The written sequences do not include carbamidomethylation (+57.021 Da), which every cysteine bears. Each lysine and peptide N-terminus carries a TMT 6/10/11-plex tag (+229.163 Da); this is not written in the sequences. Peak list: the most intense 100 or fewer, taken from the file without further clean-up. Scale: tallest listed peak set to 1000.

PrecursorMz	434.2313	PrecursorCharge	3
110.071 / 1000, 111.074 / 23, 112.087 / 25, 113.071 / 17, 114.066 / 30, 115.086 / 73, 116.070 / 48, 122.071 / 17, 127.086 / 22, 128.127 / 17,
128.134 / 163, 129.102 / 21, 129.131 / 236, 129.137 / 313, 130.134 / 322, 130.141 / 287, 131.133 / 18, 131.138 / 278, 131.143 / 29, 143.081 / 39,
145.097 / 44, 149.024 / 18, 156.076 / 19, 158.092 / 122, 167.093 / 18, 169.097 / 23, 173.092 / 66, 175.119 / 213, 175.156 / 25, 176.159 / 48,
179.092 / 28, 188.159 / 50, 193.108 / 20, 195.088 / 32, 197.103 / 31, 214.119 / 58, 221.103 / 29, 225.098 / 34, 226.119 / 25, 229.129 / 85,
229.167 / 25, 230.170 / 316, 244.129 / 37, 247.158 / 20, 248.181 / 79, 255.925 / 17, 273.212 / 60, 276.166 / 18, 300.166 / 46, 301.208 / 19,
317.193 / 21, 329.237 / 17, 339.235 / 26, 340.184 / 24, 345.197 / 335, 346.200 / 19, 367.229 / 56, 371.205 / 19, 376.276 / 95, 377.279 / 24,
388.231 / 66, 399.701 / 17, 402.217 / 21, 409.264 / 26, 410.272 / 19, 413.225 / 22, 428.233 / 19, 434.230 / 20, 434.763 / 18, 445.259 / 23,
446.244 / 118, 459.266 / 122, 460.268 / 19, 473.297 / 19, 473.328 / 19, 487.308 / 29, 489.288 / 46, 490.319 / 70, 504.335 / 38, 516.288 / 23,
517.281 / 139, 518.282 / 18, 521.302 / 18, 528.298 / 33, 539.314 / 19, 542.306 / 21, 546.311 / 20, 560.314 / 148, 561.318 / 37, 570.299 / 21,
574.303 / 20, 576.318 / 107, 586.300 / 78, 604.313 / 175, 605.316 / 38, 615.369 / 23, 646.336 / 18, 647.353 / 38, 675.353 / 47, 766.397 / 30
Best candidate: N(deam)TASHTAAAAR - almost certain, 99%
Mods: deamidation on N1; Calculated mass: 1299.6734 Da; Cleavages seen: 9 of 10; Taxon: Homo sapiens; Residues whose order the peaks leave open: none
Peaks accounted for: 175.119 -> y1 | 317.193 -> y3 | 388.231 -> y4 | 459.266 -> y5 | 560.314 -> y6 | 345.197 -> b1 | 446.244 -> b2 | 517.281 -> b3 | 604.313 -> b4 | 158.092 -> y1-NH3 | 229.129 -> y2-NH3 | 300.166 -> y3-NH3 | 371.205 -> y4-NH3 | 542.306 -> y6-H2O | 340.184 -> y7-H2O 2+ | 766.397 -> y8-H2O | 586.300 -> b4-H2O | 489.288 -> a3 | 576.318 -> a4 | 434.230 -> precursor 3+ | 115.086 -> int AA-CO | 143.081 -> int AA | 145.097 -> int TA-CO | 173.092 -> int TA | 197.103 -> int SH-CO | 214.119 -> int AAA | 225.098 -> int SH | 226.119 -> int TAA-H2O | 244.129 -> int TAA | 110.071 -> immonium H | 112.087 -> immonium R-NH3 | 230.170 -> cleaved tag | 128.127 -> reporter ion | 128.134 -> reporter ion | 129.131 -> reporter ion | 129.137 -> reporter ion | 130.134 -> reporter ion | 130.141 -> reporter ion | 131.133 -> reporter ion | 131.138 -> reporter ion | 131.143 -> reporter ion | 111.074 -> immonium H isotope | 346.200 -> b1 isotope | 460.268 -> y5 isotope | 518.282 -> b3 isotope | 561.318 -> y6 isotope | 605.316 -> b4 isotope

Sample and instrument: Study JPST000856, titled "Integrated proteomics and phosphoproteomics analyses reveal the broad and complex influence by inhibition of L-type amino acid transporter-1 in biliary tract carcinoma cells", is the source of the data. The biological source of the sample is Homo sapiens. The sample: strain: KKU-100; material: biliary tract cancer cells; extract: whole proteome. enzyme=trypsin. Measurements were performed with Q Exactive as the instrument.